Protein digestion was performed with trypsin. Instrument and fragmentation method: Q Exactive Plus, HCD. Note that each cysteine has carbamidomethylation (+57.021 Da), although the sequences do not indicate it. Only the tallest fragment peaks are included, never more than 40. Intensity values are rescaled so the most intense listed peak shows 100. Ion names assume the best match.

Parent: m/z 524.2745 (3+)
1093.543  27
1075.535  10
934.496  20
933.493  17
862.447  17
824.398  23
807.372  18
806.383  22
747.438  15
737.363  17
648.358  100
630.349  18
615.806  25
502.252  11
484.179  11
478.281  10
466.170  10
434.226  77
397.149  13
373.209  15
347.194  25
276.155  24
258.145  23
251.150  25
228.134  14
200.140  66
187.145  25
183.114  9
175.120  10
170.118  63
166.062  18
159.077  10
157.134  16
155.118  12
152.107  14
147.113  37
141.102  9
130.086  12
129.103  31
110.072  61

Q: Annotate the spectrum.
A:
648.358 y5
434.226 y4
200.140 a2
110.072 imm H
147.113 y1
129.103 y1-H2O
1093.543 y10
615.806 y11++
347.194 y3
251.150 internal IH
276.155 y2
258.145 y2-H2O
824.398 b8
806.383 b8-H2O
807.372 b8-NH3
630.349 y5-H2O
737.363 b7
747.438 y6
373.209 internal K(hib)SA
228.134 b2
397.149 internal HGSD
130.086 y1-NH3
502.252 internal K(hib)SAE
478.281 b4
1075.535 y10-H2O
159.077 internal SA

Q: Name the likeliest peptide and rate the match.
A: NIIHGSDSVK(hib)SAEK (probable, 90%)

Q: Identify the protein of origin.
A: Nucleoside diphosphate kinase A (Nme1, P15532), residues 115 to 128.

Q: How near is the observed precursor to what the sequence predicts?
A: Against the calculated m/z of 524.2739, the error is +1.2 ppm.

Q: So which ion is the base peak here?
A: At m/z 648.358: y5, corresponding to the last 5 residues (KSAEK), charge 1+.